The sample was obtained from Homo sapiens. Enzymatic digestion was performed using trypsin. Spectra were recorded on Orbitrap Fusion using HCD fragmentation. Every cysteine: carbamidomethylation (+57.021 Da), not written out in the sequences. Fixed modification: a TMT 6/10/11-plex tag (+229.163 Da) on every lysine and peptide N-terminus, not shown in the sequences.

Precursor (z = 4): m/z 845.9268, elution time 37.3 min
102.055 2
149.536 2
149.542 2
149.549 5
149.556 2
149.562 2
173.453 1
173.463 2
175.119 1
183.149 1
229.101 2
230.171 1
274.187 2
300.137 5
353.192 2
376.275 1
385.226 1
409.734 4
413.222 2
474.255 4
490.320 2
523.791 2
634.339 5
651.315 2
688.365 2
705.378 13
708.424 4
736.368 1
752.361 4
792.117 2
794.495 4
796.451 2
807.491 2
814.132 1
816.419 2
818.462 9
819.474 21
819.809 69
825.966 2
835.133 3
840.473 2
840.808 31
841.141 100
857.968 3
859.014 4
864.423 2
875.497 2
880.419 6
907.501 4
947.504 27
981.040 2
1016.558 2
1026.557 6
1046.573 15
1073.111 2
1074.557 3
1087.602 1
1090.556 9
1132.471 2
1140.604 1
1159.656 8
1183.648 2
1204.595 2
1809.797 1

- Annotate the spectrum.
  175.12 = y1, 274.19 = y2, 651.32 = y5, 752.36 = y6, 880.42 = y7, 1090.56 = y9, 1204.60 = y10, 1809.80 = y16, 634.34 = b4, 705.38 = b5, 818.46 = b6, 947.50 = b7, 1046.57 = b8, 1159.66 = b9, 688.37 = y6-CH4SO, 816.42 = y7-CH4SO, 1026.56 = y9-CH4SO, 1140.60 = y10-CH4SO, 300.14 = int. PMA, 413.22 = int. IPMA, 102.06 = imm. E, 230.17 = whole tag

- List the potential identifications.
  AFADALEVIPMALSENSGMNPIQTM(+15.99)TEVR
Est. probability: 99%
Other candidates: none

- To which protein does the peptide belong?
  T-complex protein 1 subunit epsilon (CCT5, P48643), residues 450 to 478.

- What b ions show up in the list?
  b4, b5, b6, b7, b8 and b9.

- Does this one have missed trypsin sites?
  Missed sites: 0.